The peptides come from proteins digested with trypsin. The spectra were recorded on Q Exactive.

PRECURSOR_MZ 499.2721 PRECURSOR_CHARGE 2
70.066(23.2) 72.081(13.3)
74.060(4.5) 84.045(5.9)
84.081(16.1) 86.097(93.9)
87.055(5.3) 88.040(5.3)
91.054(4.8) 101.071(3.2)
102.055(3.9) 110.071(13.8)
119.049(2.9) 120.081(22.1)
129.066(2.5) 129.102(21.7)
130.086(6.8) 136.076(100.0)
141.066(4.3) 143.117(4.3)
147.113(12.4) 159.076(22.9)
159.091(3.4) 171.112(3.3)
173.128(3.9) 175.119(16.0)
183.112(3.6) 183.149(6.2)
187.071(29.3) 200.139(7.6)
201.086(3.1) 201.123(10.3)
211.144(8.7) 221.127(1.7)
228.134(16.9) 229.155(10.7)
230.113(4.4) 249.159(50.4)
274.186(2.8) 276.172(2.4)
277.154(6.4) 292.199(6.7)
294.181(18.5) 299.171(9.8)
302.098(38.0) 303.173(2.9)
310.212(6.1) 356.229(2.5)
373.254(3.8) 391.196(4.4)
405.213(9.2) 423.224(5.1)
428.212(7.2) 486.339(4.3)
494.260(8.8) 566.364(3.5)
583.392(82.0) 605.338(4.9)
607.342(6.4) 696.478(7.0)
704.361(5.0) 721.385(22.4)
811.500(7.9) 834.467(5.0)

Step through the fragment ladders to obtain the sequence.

The neutral mass of the precursor (m/z 499.2721, 2+) is 996.530 Da.

In the y series, reading runs from the C-terminus and begins at water plus a proton (19.018):
y1 147.113: +128.095 = K
y2 294.181: +147.068 = F
y3 423.224: +129.043 = E
y4 494.260: +71.036 = A
y5 607.342: +113.082 = L/I
y6 721.385: +114.043 = N
y7 834.467: +113.082 = L/I
Interval from the last y ion to the full peptide (MH+): 163.07 = Y

Beginning at a proton (1.007), read the b ions from the N-terminus:
b2 277.154: +276.147 = possibly L/I + Y (order not shown)
b3 391.196: +114.042 = N
b? 704.361: +313.165 = a stretch of undetermined residues
Subtract the last b ion from the whole peptide (MH+, less water): 275.17 = possibly F + K (order not shown)

The peptide YINLAEFK is the match, with a theoretical mass of 996.528 Da. The ladders do not distinguish L from I.

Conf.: confident
Peak annotations: 84.05 (Imm-E-H2O) | 84.08 (Imm-K-NH3) | 86.10 (Imm-L/I) | 87.06 (Imm-N) | 102.06 (Imm-E) | 120.08 (Imm-F) | 129.10 (y1-H2O) | 130.09 (y1-NH3) | 136.08 (Imm-Y) | 147.11 (y1) | 200.14 (IN-CO internal) | 201.09 (AE internal) | 228.13 (IN internal) | 249.16 (a2) | 276.17 (y2-H2O) | 277.15 (b2) | 294.18 (y2) | 299.17 (NLA internal) | 391.20 (b3) | 405.21 (y3-H2O) | 423.22 (y3) | 428.21 (NLAE internal) | 494.26 (y4) | 607.34 (y5) | 704.36 (b6) | 721.39 (y6) | 834.47 (y7)